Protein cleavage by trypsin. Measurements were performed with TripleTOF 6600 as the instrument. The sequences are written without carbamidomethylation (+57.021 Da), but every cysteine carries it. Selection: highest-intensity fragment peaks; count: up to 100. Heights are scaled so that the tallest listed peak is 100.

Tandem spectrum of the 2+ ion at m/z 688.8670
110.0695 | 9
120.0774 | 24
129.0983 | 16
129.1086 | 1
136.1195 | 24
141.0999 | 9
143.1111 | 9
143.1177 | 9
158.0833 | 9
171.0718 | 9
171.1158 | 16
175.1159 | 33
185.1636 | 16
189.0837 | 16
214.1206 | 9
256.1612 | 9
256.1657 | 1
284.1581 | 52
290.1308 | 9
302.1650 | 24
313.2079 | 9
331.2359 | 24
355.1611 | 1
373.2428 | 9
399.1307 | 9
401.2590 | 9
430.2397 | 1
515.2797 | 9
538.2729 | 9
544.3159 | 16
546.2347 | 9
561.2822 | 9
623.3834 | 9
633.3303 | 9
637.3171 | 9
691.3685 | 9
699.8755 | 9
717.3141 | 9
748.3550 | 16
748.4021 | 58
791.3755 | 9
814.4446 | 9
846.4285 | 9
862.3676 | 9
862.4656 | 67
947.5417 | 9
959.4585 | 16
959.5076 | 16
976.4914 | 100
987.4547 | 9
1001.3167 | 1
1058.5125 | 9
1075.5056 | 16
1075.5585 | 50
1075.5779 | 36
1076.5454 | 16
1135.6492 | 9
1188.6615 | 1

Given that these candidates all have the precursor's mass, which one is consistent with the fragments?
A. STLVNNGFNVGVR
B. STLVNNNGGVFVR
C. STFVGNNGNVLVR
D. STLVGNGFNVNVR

A
Matched b and y ions: 12 for A, 10 for B, 3 for C and 8 for D.

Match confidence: 0.99
Peaks accounted for: 120.0774 is imm. F; 171.0718 is b_2-H2O+; 175.1159 is y_1+; 189.0837 is b_2+; 214.1206 is int(VN); 256.1612 is int(VGV); 284.1581 is b_3-H2O+; 302.1650 is b_3+; 515.2797 is b_5+; 538.2729 is y_10++; 544.3159 is y_5+; 691.3685 is y_6+; 748.4021 is y_7+; 862.4656 is y_8+; 959.4585 is y_9-NH3+; 976.4914 is y_9+; 1058.5125 is y_10-NH3+; 1075.5585 is y_10+; 1076.5454 is y_10+ M+1; 1188.6615 is y_11+